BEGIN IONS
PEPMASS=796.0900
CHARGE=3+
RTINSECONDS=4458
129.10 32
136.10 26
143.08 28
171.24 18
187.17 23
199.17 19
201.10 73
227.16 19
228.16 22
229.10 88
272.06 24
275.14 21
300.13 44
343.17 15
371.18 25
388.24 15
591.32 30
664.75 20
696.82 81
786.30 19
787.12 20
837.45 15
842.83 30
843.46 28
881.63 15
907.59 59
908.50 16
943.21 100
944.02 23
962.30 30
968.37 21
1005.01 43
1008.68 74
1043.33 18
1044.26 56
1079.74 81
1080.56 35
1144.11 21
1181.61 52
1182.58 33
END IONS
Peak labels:
y3 +AGK	275.14
y4 +L	388.24
y11	1181.61
y11²⁺	591.32
y14²⁺ +NYI	786.30
y15²⁺ +L	842.83
y16²⁺ +E	907.59
y17²⁺ +A	943.21
y18²⁺ +M	1008.68
y19²⁺ +A	1044.26
y19³⁺	696.82
y20²⁺ +A	1079.74
y21²⁺ +E	1144.11
b2 +VE	229.10
b3 +A	300.13
b4 +A	371.18
b14²⁺	787.12
y1-H2O	129.10
y2-NH3	187.17
a2	201.10
a3	272.06
a4	343.17
imm(Y)	136.10
y11 M+1	1182.58
Proposed peptide: VEAAMAELNYIPNRVAQQLAGK
Certainty: 99%
Modifications: none
Elemental formula: C104H172N30O32S
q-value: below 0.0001
Neutral mass: 2385.248 Da
Order not shown by the fragments: N9-I11, P12-R14, V15-Q18, A20-K22

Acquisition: The enzyme used for digestion was trypsin. The fragmentation method was HCD, and the measurements were made on Orbitrap Fusion. Fragment masses are of low resolution, good to about 0.5 m/z.